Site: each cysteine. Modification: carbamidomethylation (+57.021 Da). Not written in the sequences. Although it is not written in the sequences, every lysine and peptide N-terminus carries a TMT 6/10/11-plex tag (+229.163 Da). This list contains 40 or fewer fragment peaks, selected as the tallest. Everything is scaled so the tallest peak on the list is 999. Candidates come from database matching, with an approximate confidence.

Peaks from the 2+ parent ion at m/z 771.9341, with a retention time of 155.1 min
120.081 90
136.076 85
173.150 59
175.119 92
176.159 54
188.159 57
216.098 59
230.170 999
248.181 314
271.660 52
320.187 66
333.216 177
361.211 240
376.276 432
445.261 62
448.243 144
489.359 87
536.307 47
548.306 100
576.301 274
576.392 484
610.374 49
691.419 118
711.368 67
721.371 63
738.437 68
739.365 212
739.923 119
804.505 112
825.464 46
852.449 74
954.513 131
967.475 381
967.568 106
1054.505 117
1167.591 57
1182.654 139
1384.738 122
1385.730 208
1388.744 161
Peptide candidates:
1. MSQYLDSLK [99%]
Molecular formula: C63[13C]8H117N13[15N]2O20S; Calculated mass: 1541.8529 Da; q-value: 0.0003; From protein: NADH-cytochrome b5 reductase 1 (CYB5R1, Q9UHQ9); Protein positions: 131-139; Protein's organism: Homo sapiens; Measured neutral mass: 1541.854 Da; Order not shown by the fragments: none
Peak annotations:
376.276: y1
489.359: y2
576.392: y3
691.419: y4
804.505: y5
967.568: y6
1182.654: y8
361.211: b1
448.243: b2
576.301: b3
739.365: b4
852.449: b5
967.475: b6
1054.505: b7
1167.591: b8
333.216: a1
711.368: a4
216.098: int SQ
136.076: imm(Y)
230.170: tag ion

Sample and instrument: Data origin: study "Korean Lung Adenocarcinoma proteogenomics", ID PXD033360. Sample: Homo sapiens. Sample conditions: material: lung tissue; clinical group: never-smoker lung adenocarcinoma without EGFR or ALK alteration; extract: tryptic peptides, high-pH reversed-phase fraction, global proteome; fraction: 12. Proteins were subjected to digestion with trypsin. These are HCD spectra acquired on Q Exactive.